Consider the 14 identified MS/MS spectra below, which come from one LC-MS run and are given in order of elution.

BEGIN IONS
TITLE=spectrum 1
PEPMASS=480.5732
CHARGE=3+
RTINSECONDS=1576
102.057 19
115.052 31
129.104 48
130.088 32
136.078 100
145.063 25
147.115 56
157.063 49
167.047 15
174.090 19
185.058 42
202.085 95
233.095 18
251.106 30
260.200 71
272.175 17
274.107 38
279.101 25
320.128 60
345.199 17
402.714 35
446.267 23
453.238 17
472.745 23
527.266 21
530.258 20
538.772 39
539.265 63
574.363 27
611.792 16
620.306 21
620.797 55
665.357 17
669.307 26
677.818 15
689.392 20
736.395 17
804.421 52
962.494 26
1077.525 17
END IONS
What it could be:
* SGEITSEAAANHPR (prob. 90%)
Theoretical neutral mass: 1438.6801 Da | Intensity explained: 11% | Precursor neutral mass: 1438.698 Da
Assigned peaks:
y2	272.175
y6	665.357
y7	736.395
y10^2	527.266
b2	145.063
b3	274.107
immonium E	102.057

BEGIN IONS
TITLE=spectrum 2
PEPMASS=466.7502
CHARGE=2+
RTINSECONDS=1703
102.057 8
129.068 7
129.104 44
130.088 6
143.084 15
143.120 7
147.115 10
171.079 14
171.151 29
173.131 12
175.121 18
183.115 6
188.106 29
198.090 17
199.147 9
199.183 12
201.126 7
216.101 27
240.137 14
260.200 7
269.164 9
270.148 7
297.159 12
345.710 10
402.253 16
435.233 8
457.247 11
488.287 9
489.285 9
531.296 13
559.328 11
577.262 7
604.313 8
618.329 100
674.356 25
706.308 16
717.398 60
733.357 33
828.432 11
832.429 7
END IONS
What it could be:
* NTVSELNR (prob. 99%)
Theoretical neutral mass: 931.4723 Da | Intensity explained: 48% | Precursor neutral mass: 931.486 Da
Assigned peaks:
y1	175.121
y3	402.253
y4	531.296
y5	618.329
y6	717.398
b2	216.101
b2-H2O	198.090
b3-H2O	297.159
a2	188.106
int(TV-CO)	173.131
int(TV-H2O)	183.115
int(TV)	201.126
immonium E	102.057
Probably co-isolated: VVEDNLSR, charge 2, m/z 466.25; its peaks: b2 199.147, y4 489.285, y5 604.313, y6 733.357, y7 832.429

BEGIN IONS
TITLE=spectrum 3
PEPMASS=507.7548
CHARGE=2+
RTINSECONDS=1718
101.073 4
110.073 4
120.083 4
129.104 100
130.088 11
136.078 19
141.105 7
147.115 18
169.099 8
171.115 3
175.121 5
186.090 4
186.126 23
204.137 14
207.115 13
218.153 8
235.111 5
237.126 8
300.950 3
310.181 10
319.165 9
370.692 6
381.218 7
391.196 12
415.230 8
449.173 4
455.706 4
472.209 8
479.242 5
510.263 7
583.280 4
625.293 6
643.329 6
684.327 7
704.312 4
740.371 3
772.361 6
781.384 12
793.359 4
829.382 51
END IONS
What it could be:
* GKGFDEYAK (prob. 99%)
Theoretical neutral mass: 1013.4818 Da | Intensity explained: 62% | Precursor neutral mass: 1013.495 Da
Assigned peaks:
y1	147.115
y2	218.153
y3	381.218
y4	510.263
y5	625.293
y6	772.361
y7	829.382
y8^2	479.242
b2	186.126
y1-H2O	129.104
y1-NH3	130.088
b2-NH3	169.099
int(GFDE)	449.173
immonium F	120.083
immonium Y	136.078

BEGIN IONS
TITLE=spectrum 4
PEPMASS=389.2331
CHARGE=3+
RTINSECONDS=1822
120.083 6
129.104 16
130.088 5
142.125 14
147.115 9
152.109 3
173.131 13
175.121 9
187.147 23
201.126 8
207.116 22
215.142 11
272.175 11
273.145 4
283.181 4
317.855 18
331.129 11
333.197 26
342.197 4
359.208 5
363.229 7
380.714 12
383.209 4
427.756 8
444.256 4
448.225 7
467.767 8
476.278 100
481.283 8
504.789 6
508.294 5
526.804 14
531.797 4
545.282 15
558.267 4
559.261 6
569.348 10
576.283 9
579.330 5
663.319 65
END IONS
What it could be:
* ITPERPLPSR (prob. 99%)
Theoretical neutral mass: 1164.6615 Da | Intensity explained: 44% | Precursor neutral mass: 1164.677 Da
Assigned peaks:
y1	175.121
y3	359.208
y5	569.348
y6^2	363.229
y7^2	427.756
y8^2	476.278
y8^3	317.855
y9^2	526.804
b2	215.142
y8-NH3^2	467.767
b5-H2O	579.330
b8-NH3^2	444.256
a2	187.147
int(PER)	383.209

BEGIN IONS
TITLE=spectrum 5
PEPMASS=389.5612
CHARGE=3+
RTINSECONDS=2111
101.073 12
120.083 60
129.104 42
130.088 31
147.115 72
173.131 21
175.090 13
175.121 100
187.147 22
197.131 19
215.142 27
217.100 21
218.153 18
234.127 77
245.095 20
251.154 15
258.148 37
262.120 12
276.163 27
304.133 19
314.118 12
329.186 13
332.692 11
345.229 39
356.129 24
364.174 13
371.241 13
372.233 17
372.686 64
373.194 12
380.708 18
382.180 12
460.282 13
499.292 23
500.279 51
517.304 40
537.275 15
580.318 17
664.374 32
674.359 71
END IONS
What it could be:
* IHLGTGQIEAK (prob. 90%)
Theoretical neutral mass: 1165.6455 Da | Intensity explained: 14% | Precursor neutral mass: 1165.662 Da
Assigned peaks:
y1	147.115
y2	218.153
y4	460.282
b2	251.154
y1-NH3	130.088
y3-H2O	329.186

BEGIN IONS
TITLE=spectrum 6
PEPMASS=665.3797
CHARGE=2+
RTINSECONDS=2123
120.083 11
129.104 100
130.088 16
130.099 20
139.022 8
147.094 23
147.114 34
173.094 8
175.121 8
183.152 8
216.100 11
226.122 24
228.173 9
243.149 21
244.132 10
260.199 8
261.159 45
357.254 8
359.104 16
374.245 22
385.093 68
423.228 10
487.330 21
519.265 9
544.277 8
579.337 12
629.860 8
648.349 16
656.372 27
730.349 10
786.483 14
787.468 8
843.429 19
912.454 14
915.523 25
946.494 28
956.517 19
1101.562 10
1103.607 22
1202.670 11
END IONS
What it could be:
* ATNKEDAILLNK (prob. 99%)
Theoretical neutral mass: 1328.7300 Da | Intensity explained: 54% | Precursor neutral mass: 1328.745 Da
Assigned peaks:
y1	147.114
y2	261.159
y3	374.245
y4	487.330
y7	786.483
y8	915.523
y10^2	579.337
y11^2	629.860
b2	173.094
b5	544.277
b7	730.349
b8	843.429
b9	956.517
y1-H2O	129.104
y1-NH3	130.088
y2-H2O	243.149
y2-NH3	244.132
p-H2O^2	656.372

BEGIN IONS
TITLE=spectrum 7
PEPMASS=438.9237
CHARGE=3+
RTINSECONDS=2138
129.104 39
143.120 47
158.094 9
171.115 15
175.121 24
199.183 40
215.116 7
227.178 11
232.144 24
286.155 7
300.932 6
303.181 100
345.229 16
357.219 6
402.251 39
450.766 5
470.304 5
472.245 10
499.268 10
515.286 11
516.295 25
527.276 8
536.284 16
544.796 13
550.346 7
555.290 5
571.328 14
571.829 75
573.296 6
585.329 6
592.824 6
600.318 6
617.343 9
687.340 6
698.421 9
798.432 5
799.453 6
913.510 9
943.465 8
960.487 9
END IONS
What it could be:
* IIKDLDTNVAGR (prob. 99%)
Theoretical neutral mass: 1313.7303 Da | Intensity explained: 68% | Precursor neutral mass: 1313.749 Da
Assigned peaks:
y1	175.121
y2	232.144
y3	303.181
y4	402.251
y5	516.295
y6	617.343
y9	960.487
y10^2	544.796
b2	227.178
b4	470.304
b6	698.421
b8	913.510
y1-NH3	158.094
y2-NH3	215.116
y3-NH3	286.155
y5-NH3	499.268
y6-NH3	600.318
y9-NH3	943.465
y10-NH3^2	536.284
y11-NH3^2	592.824
a2	199.183
int(VA-CO)	143.120
int(VA)	171.115
int(IKD)	357.219
int(KDLD)	472.245

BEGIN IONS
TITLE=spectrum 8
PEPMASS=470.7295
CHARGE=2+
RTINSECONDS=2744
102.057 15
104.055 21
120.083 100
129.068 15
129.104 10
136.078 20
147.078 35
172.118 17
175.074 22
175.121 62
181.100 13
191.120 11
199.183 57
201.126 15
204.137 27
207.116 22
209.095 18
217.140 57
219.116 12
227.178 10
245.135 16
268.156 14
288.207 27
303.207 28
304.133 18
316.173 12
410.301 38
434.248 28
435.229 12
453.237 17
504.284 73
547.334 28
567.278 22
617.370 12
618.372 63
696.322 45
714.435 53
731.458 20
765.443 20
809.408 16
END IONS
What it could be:
* MLEFMNR (prob. 99%)
Theoretical neutral mass: 939.4306 Da | Intensity explained: 32% | Precursor neutral mass: 939.444 Da
Assigned peaks:
y1	175.121
y4	567.278
y5	696.322
y6	809.408
b2	245.135
a2	217.140
immonium E	102.057
immonium M	104.055
immonium F	120.083
Probably co-isolated: SSFAIMVGK, charge 2, m/z 470.26; its peaks: b2 175.074, y2 204.137, y3 303.207, y4 434.248, y5 547.334, y6 618.372, y7 765.443

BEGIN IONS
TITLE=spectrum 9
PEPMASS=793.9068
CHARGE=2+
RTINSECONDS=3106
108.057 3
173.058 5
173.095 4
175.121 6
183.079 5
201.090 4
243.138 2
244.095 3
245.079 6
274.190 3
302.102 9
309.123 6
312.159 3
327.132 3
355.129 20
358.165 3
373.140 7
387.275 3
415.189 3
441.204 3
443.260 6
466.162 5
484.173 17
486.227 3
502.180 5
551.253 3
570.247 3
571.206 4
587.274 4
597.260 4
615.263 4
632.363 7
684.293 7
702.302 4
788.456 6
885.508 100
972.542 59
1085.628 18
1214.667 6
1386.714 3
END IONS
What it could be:
* EAGDELSPGVNMLVR (prob. 99%)
Theoretical neutral mass: 1585.7770 Da | Intensity explained: 88% | Precursor neutral mass: 1585.799 Da
Assigned peaks:
y1	175.121
y2	274.190
y3	387.275
y5	632.363
y7	788.456
y8	885.508
y8^2	443.260
y9	972.542
y10	1085.628
y11	1214.667
y13	1386.714
b2	201.090
b4	373.140
b5	502.180
b7	702.302
b2-H2O	183.079
b4-H2O	355.129
b5-H2O	484.173
b6-H2O	597.260
b7-H2O	684.293
a2	173.095
int(GD)	173.058
int(EL)	243.138
int(AGD)	244.095
int(DE)	245.079
int(GDE)	302.102
int(DEL)	358.165
int(GDEL)	415.189

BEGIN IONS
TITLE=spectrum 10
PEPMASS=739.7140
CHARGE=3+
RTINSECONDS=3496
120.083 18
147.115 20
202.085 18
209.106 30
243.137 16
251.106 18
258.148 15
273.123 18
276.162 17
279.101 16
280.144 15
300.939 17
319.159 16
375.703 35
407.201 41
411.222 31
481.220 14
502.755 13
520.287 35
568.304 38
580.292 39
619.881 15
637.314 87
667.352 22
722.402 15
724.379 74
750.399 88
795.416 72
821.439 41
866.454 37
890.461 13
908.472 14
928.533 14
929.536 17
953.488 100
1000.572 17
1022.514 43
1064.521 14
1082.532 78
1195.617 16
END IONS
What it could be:
* AHASNVGIASNLESAAGFLMEK (prob. 99%)
Theoretical neutral mass: 2216.0896 Da | Intensity explained: 91% | Precursor neutral mass: 2216.120 Da
Assigned peaks:
y1	147.115
y2	276.162
y3	407.201
y4	520.287
y5	667.352
y6	724.379
y7	795.416
y8	866.454
y9	953.488
y10	1082.532
y11	1195.617
b2	209.106
b3	280.144
b5	481.220
b6	580.292
b7	637.314
b7^2	319.159
b8	750.399
b8^2	375.703
b9	821.439
b9^2	411.222
b10	908.472
b11	1022.514
b12^2	568.304
y2-H2O	258.148
y10-H2O	1064.521
b10-H2O	890.461
b11-H2O^2	502.755
a8	722.402
int(SN)	202.085
int(LE)	243.137
int(ASN)	273.123
immonium F	120.083

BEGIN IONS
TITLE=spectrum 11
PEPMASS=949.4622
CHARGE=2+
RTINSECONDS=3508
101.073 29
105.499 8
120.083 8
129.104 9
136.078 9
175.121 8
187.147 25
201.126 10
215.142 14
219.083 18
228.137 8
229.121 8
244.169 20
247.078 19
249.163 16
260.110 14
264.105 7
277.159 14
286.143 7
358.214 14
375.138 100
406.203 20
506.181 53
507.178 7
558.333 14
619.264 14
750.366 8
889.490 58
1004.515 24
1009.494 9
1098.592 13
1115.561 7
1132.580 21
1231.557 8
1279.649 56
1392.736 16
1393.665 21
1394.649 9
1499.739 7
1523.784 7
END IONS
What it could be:
* DMQMIFQDPYASLNPK (prob. 99%)
Theoretical neutral mass: 1896.8750 Da | Intensity explained: 72% | Precursor neutral mass: 1896.910 Da
Assigned peaks:
y2	244.169
y3	358.214
y5	558.333
y8	889.490
y9	1004.515
y10	1132.580
y11	1279.649
y12	1392.736
y13	1523.784
b2	247.078
b3	375.138
b4	506.181
b5	619.264
y1-H2O	129.104
y10-NH3	1115.561
a2	219.083
int(SL)	201.126
int(LN)	228.137
int(MQ)	260.110
immonium Q	101.073
immonium F	120.083
immonium Y	136.078

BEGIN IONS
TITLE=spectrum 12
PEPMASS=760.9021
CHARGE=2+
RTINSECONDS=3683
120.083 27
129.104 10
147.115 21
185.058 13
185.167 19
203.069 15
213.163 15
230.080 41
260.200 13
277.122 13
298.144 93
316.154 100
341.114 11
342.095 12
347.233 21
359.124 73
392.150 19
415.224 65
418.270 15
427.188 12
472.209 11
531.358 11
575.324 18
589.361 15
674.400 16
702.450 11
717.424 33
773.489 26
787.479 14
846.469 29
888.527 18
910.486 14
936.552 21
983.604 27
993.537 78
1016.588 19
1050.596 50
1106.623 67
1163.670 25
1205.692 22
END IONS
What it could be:
* NDQFQTLVAEVTR (prob. 90%)
Theoretical neutral mass: 1519.7631 Da | Intensity explained: 15% | Precursor neutral mass: 1519.790 Da
Assigned peaks:
y5	575.324
y6	674.400
y7	787.479
y8	888.527
y9	1016.588
b2	230.080
b3-NH3	341.114
immonium F	120.083
Probably co-isolated: DSIVIFEGELASLK, charge 2, m/z 760.92; its peaks: y1 147.115, b2 203.069, y2 260.200, b3 316.154, y3 347.233, b4 415.224, y4 418.270, y5 531.358, y7 717.424, y8 846.469, y9 993.537, y10 1106.623, y11 1205.692

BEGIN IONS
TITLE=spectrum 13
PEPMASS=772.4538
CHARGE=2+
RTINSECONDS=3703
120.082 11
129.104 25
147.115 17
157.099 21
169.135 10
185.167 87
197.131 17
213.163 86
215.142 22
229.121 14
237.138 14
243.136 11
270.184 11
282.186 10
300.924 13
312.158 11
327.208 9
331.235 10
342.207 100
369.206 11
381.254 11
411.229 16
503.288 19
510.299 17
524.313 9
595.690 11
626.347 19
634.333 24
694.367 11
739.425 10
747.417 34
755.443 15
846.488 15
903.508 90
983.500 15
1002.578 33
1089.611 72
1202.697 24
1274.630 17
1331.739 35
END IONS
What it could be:
* IVEISVGVLMGDAIK (prob. 99%)
Theoretical neutral mass: 1542.8691 Da | Intensity explained: 75% | Precursor neutral mass: 1542.893 Da
Assigned peaks:
y1	147.115
y3	331.235
y5	503.288
y6	634.333
y7	747.417
y8	846.488
y9	903.508
y10	1002.578
y11	1089.611
y12	1202.697
y13	1331.739
b2	213.163
b3	342.207
y1-H2O	129.104
b5-H2O	524.313
a2	185.167
int(VG)	157.099
int(EI-CO)	215.142
int(VE)	229.121
int(EI)	243.136
int(GVL)	270.184

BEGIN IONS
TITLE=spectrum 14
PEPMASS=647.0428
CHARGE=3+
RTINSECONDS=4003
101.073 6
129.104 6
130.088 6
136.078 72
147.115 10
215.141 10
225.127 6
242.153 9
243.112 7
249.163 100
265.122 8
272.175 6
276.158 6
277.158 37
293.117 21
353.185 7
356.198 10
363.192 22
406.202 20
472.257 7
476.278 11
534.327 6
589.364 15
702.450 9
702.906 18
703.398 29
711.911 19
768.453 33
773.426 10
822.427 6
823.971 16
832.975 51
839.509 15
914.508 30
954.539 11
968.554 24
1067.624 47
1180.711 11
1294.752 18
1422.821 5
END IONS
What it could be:
* ARLEILEELVSTIAEPR (prob. 90%)
Theoretical neutral mass: 1938.0786 Da | Intensity explained: 14% | Precursor neutral mass: 1938.107 Da
Assigned peaks:
y2	272.175
y4	472.257
y7	773.426
b8	954.539
b9	1067.624
y9-NH3	968.554
Probably co-isolated: IYEIQNIVEHILLSEK, charge 3, m/z 647.70; its peaks: y1 147.115, y2 276.158, b2 277.158, y3 363.192, b3 406.202, y4 476.278, y5 589.364, y6 702.450, y7 839.509, y10 1180.711, y11 1294.752, y12 1422.821

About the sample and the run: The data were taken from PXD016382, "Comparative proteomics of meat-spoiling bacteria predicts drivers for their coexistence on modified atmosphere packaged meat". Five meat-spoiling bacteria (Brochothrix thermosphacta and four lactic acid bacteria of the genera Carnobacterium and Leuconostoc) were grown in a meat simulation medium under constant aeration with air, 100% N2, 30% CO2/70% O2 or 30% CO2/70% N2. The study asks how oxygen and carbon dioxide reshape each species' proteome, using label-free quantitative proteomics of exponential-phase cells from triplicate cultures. Enzymatic digestion was performed using trypsin. Recorded with HCD fragmentation (instrument: Q Exactive HF-X).